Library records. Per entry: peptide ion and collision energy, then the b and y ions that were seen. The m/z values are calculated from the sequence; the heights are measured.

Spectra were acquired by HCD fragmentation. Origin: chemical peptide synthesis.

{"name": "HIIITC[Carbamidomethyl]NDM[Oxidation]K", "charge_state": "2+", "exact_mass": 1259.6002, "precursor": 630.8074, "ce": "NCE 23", "peak_mz": [147.113, 251.150, 294.148, 364.234, 477.318, 523.218, 578.366, 683.249, 784.296, 897.380, 967.467, 1010.465, 1114.502, 1123.549], "y": [2, 83, 20, 21, 13, 2, 2, 4, 15, 23, 17, 100, 2, 14], "ann": ["y1", "b2", "y2", "b3", "b4", "y4", "b5", "y5", "y6", "y7", "b8", "y8", "b9", "y9"]}

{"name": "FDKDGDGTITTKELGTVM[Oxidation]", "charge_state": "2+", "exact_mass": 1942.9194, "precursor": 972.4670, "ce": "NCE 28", "peak_mz": [166.053, 263.103, 265.122, 366.169, 391.198, 423.191, 506.225, 536.275, 563.246, 665.317, 678.273, 704.833, 735.294, 761.375, 793.412, 836.342, 840.410, 841.419, 889.944, 894.460, 898.933, 949.426, 995.508, 1050.474, 1108.592, 1151.521, 1266.661, 1279.616, 1381.688, 1408.659, 1438.709, 1521.743, 1553.736, 1578.765, 1679.812], "y": [67, 10, 74, 15, 14, 24, 63, 27, 13, 15, 85, 8, 10, 16, 27, 25, 26, 62, 100, 23, 14, 46, 55, 15, 22, 13, 30, 14, 8, 10, 18, 16, 10, 10, 6], "ann": ["y1", "b2", "y2", "y3", "b3", "y4", "b4", "y5", "b5", "y6", "b6", "b13++", "b7", "b14++", "y7", "b8", "b16++", "y16++", "b17++", "y8", "y17++", "b9", "y9", "b10", "y10", "b11", "y12", "b12", "y13", "b13", "y14", "b14", "y15", "b15", "b16"]}

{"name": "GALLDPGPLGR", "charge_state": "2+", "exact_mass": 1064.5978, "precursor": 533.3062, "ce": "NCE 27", "peak_mz": [232.140, 242.150, 298.679, 355.234, 356.193, 442.277, 469.277, 470.261, 499.299, 596.352, 711.378, 824.462, 937.547], "y": [1, 35, 9, 8, 3, 4, 2, 9, 4, 100, 31, 13, 1], "ann": ["y2", "b3", "y6++", "b4", "y7++", "y4", "y9++", "b5", "y5", "y6", "y7", "y8", "y9"]}

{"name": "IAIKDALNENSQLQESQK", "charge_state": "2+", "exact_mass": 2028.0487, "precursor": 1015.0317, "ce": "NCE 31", "peak_mz": [147.113, 185.128, 275.171, 298.213, 362.203, 426.307, 491.246, 541.334, 585.312, 612.372, 619.305, 649.341, 725.456, 732.389, 839.499, 860.447, 866.429, 922.971, 941.979, 947.479, 958.490, 968.541, 1061.522, 1082.584, 1169.616, 1190.565, 1297.675, 1304.608, 1410.759, 1417.692, 1488.729, 1538.817, 1603.756, 1667.860, 1731.851], "y": [24, 100, 24, 25, 98, 11, 81, 79, 4, 66, 75, 3, 42, 65, 15, 22, 61, 37, 2, 43, 13, 14, 55, 13, 9, 40, 9, 90, 12, 48, 44, 9, 66, 7, 18], "ann": ["y1", "b2", "y2", "b3", "y3", "b4", "y4", "b5", "b11++", "b6", "y5", "b12++", "b7", "y6", "b8", "y7", "y15++", "y16++", "b17++", "y8", "y17++", "b9", "y9", "b10", "b11", "y10", "b12", "y11", "b13", "y12", "y13", "b14", "y14", "b15", "y15"]}

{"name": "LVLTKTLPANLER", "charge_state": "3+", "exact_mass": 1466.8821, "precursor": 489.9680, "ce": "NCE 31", "peak_mz": [175.119, 213.160, 304.162, 350.193, 417.246, 427.292, 521.306, 531.289, 571.830, 602.326, 628.372, 656.434, 677.906, 699.378, 812.462, 913.510, 1041.605, 1142.653], "y": [15, 28, 4, 14, 5, 3, 23, 18, 10, 16, 16, 4, 7, 100, 24, 50, 8, 3], "ann": ["y1", "b2", "y2", "y6++", "y3", "b4", "y9++", "y4", "y10++", "y5", "y11++", "b6", "y12++", "y6", "y7", "y8", "y9", "y10"]}

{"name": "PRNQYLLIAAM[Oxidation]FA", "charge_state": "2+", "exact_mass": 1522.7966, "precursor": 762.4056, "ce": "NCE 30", "peak_mz": [237.123, 384.159, 386.709, 443.251, 455.196, 496.263, 499.793, 526.233, 535.311, 570.830, 639.317, 644.348, 659.326, 772.410, 885.494, 998.578, 1069.615, 1140.652, 1287.688], "y": [51, 53, 14, 45, 12, 7, 62, 12, 86, 32, 7, 14, 12, 38, 87, 100, 67, 63, 30], "ann": ["y2", "y3", "b6++", "b7++", "y4", "b4", "b8++", "y5", "b9++", "b10++", "y6", "b11++", "b5", "b6", "b7", "b8", "b9", "b10", "b11"]}